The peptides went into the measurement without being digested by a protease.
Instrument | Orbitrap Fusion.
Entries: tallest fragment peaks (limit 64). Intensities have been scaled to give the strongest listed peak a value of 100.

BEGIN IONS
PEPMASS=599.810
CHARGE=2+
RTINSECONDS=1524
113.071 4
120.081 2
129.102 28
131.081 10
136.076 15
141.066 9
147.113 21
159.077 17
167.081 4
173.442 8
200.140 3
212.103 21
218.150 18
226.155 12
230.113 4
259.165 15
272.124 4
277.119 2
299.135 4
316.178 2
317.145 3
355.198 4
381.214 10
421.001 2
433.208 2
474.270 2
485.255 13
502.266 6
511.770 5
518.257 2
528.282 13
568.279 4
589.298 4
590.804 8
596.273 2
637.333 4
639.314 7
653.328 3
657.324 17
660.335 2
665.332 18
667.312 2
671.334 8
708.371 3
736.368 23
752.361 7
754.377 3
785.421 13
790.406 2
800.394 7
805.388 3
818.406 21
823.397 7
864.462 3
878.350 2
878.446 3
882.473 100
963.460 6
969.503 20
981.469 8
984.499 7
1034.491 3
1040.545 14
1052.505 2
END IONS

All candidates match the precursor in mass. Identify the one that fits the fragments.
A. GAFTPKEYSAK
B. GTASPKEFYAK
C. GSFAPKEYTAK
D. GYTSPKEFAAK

Result: B, GTASPKEFYAK. Matched b and y fragment ions: 4 for A, 17 for B, 4 for C and 4 for D.

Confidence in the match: 0.99
Peaks accounted for: 120.081 F immonium | 129.102 y1-H2O+ | 131.081 a2+ | 136.076 Y immonium | 141.066 b2-H2O+ | 147.113 y1+ | 159.077 b2+ | 200.140 y2-H2O+ | 212.103 b3-H2O+ | 218.150 y2+ | 226.155 int(PK) | 230.113 b3+ | 277.119 int(EF) | 299.135 b4-H2O+ | 317.145 b4+ | 355.198 int(PKE) | 381.214 y3+ | 485.255 y8++ | 502.266 int(PKEF) | 511.770 y9-H2O++ | 528.282 y4+ | 568.279 int(KEFY) | 590.804 parent-H2O++ | 639.314 y5-H2O+ | 653.328 b7-H2O+ | 657.324 y5+ | 665.332 int(PKEFY) | 671.334 b7+ | 736.368 int(PKEFYA) | 785.421 y6+ | 790.406 a8+ | 800.394 b8-H2O+ | 818.406 b8+ | 864.462 y7-H2O+ | 882.473 y7+ | 963.460 b9-H2O+ | 969.503 y8+ | 981.469 b9+ | 1034.491 b10-H2O+ | 1040.545 y9+ | 1052.505 b10+